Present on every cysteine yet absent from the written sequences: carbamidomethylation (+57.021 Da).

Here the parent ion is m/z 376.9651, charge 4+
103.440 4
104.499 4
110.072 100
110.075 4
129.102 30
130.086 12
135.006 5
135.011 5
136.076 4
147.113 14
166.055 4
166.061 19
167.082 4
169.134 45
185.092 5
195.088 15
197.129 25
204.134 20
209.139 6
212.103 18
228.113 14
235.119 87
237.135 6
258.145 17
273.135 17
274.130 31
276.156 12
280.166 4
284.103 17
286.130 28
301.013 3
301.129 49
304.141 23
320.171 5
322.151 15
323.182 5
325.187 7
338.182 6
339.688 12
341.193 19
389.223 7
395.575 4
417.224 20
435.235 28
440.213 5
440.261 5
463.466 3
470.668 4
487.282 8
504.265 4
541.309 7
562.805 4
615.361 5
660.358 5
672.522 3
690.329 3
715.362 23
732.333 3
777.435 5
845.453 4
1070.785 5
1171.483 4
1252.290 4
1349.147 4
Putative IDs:
* HPSLPPVVHTVHGK (99%)
Modifications: none; Molecular formula: C69H109N21O17; Theoretical neutral mass: 1503.8310 Da; Mass error: +0.2 ppm; Backbone bonds with an ion: 11 of 13; Protein's organism: Mus musculus; Specificity: one end was not made by the enzyme; Stretches of unproven order: H1-P2, P6-V7
Fragment matches: 110.072: immonium H | 235.119: b2 | 169.134: internal-PV-CO | 129.102: y1-H2O | 435.235: b4 | 197.129: internal-PV | 304.141: b3-H2O | 204.134: y2 | 417.224: b4-H2O | 341.193: y3 | 322.151: b3 | 195.088: internal-HG | 147.113: y1 | 339.688: y6(2+) | 130.086: y1-NH3 | 487.282: y9(2+) | 389.223: y7(2+) | 541.309: y5 | 338.182: internal-VHT | 237.135: internal-VH | 209.139: internal-VH-CO | 185.092: internal-PS | 777.435: y7 | 440.261: y4 | 323.182: y3-H2O | 320.171: internal-VHT-H2O | 660.358: y6-H2O | 167.082: internal-PS-H2O

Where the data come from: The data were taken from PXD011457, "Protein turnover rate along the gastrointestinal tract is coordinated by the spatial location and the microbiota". The biological material was derived from Mus musculus. Sample details: fraction: SAX fraction pH 11. Digestion: trypsin. Fragmented using HCD.